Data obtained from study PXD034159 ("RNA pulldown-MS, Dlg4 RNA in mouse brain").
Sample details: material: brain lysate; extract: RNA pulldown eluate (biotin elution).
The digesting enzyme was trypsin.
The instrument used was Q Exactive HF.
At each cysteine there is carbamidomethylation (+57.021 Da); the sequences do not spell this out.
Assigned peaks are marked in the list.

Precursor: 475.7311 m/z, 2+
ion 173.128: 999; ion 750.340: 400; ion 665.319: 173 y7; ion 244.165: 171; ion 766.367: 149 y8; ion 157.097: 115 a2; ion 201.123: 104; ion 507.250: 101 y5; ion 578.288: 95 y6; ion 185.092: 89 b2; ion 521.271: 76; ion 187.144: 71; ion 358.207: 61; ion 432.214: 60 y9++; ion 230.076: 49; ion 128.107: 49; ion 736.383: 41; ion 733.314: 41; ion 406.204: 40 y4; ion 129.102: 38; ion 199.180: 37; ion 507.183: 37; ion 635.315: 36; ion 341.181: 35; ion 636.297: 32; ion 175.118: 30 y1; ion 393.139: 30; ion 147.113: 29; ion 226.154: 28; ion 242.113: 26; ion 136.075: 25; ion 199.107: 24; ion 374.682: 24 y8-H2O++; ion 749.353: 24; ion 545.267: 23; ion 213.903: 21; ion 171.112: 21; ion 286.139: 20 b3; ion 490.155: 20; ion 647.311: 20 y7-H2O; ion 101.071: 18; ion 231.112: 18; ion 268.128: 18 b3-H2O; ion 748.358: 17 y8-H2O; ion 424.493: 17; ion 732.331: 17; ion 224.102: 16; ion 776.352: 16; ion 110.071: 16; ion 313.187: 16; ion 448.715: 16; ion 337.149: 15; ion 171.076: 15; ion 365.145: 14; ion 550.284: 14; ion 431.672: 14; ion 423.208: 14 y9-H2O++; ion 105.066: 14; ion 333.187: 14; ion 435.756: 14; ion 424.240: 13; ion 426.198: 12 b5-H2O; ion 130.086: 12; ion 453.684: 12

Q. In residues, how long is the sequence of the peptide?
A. Residue count: 10.

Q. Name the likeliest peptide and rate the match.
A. SPTSATSSGR
Confidence: 99%
Next best: n/a